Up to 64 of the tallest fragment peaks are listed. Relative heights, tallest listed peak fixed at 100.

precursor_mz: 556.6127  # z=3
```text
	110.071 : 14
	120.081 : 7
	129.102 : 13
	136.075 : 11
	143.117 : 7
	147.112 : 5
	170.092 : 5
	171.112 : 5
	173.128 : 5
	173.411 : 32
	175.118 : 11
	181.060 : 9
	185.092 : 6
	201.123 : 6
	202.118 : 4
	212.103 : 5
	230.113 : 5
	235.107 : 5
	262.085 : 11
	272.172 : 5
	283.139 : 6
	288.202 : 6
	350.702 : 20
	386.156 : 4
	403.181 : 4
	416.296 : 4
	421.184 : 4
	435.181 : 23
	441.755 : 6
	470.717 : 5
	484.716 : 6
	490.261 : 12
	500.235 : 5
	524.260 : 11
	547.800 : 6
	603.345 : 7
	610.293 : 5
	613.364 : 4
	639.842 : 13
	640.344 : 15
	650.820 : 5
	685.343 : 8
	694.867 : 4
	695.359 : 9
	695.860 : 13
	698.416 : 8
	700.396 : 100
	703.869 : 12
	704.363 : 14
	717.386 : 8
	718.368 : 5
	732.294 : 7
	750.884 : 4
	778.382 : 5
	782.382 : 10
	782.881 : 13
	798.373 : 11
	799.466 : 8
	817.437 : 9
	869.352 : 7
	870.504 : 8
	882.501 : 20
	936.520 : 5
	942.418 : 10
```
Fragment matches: 175.118 -> y1, 202.118 -> y3++, 490.261 -> y4, 603.345 -> y5, 700.396 -> y6, 350.702 -> y6++, 799.466 -> y7, 936.520 -> y8, 639.842 -> y11++, 703.869 -> y12++, 262.085 -> b2, 732.294 -> b6, 869.352 -> b7, 435.181 -> b7++, 484.716 -> b8++, 694.867 -> y12-H2O++, 695.359 -> y12-NH3++, 173.128 -> internal LS-CO, 201.123 -> internal LS, 110.071 -> H immonium, 640.344 -> y11++ isotope, 695.860 -> y12-NH3++ isotope
Ranking:
* NM[Oxidation]QNVEHVPLSLDR, probability 99%
Bond coverage: 9 of 13
Measured neutral mass: 1666.816 Da

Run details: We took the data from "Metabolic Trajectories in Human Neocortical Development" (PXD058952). The sample comes from Homo sapiens. Digested with trypsin. Note that the data were acquired on Orbitrap Fusion with HCD fragmentation.